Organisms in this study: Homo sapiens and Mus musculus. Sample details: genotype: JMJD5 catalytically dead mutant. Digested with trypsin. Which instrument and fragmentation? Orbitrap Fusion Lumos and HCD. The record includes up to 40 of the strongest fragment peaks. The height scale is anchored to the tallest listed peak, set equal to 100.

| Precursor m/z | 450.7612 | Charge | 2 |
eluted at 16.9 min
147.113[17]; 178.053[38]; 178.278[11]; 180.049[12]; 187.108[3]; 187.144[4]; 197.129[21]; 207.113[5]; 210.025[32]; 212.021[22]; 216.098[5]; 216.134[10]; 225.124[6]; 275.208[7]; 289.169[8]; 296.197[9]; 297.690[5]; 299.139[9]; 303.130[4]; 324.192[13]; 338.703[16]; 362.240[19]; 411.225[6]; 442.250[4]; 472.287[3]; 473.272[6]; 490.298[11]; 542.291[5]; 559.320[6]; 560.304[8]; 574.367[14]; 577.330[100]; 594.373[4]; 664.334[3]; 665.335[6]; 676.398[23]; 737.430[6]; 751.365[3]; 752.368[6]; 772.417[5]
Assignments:
m/z 147.113: y(1) +K
m/z 275.208: y(2) +K
m/z 362.240: y(3) +S
m/z 490.298: y(4) +Q
m/z 577.330: y(5) +S
m/z 289.169: y(5)^2
m/z 676.398: y(6) +V
m/z 338.703: y(6)^2
m/z 225.124: b(2) +(-17.03)-QL
m/z 324.192: b(3) +V
m/z 411.225: b(4) +S
m/z 472.287: y(4)-H2O
m/z 473.272: y(4)-NH3
m/z 559.320: y(5)-H2O
m/z 560.304: y(5)-NH3
m/z 207.113: b(2)-H2O
m/z 197.129: a(2)
m/z 296.197: a(3)
m/z 442.250: precursor-NH3^2
m/z 187.108: VS internal
m/z 216.098: SQ internal
m/z 216.134: SK internal
m/z 303.130: SQS internal
Best hit: (-17.03)-QLVSQSKK (prob. 99%)
Mass error: +0.2 ppm | Backbone bonds with an ion: 6 of 7 | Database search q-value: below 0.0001 | Protein's organism: Homo sapiens